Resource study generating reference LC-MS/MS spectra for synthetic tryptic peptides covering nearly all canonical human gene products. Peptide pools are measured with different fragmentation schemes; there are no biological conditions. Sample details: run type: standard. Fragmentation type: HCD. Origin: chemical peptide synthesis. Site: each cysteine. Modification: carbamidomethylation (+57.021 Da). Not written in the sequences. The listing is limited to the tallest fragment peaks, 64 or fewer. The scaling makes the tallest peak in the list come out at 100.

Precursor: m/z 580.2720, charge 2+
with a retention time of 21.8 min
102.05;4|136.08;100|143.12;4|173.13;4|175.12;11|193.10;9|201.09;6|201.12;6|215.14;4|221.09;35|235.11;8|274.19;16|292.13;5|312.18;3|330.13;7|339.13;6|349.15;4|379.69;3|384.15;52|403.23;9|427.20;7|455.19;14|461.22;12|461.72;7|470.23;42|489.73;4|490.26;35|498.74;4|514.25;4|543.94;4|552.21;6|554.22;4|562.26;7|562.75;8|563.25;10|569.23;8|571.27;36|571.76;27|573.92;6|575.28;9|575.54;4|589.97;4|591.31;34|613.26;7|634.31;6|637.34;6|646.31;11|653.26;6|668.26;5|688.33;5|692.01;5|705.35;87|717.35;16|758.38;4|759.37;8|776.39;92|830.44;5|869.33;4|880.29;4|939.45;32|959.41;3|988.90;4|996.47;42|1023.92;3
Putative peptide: YGYANTSEVR
Match probability: 99%
Other possibilities: none
Elemental formula: C50H74N14O18; Monoisotopic mass: 1158.5306 Da; Matched intensity: 81%; Backbone bonds with an ion: 9 of 9
Fragment assignments: imm. Y (136.08) | y7 (776.39) | y6 (705.35) | b3 (384.15) | y8 2+ (470.23) | y9 (996.47) | parent-H2O 2+ (571.27) | y4 (490.26) | b2 (221.09) | y5 (591.31) | y8 (939.45) | parent-NH3 2+ (571.76) | y2 (274.19) | b4 (455.19) | y8-H2O 2+ (461.22) | y1 (175.12) | a2 (193.10) | y3 (403.23) | int. YA (235.11) | y7-NH3 (759.37) | b5 (569.23) | a4 (427.20) | y8-NH3 2+ (461.72) | b6-NH3 (653.26) | b5-NH3 (552.21) | int. GYA (292.13) | y6-NH3 (688.33) | y7-H2O (758.38) | y9-H2O 2+ (489.73) | int. YAN (349.15) | b8-NH3 (869.33) | imm. E (102.05) | y9 2+ (498.74) | y7-H2O 2+ (379.69)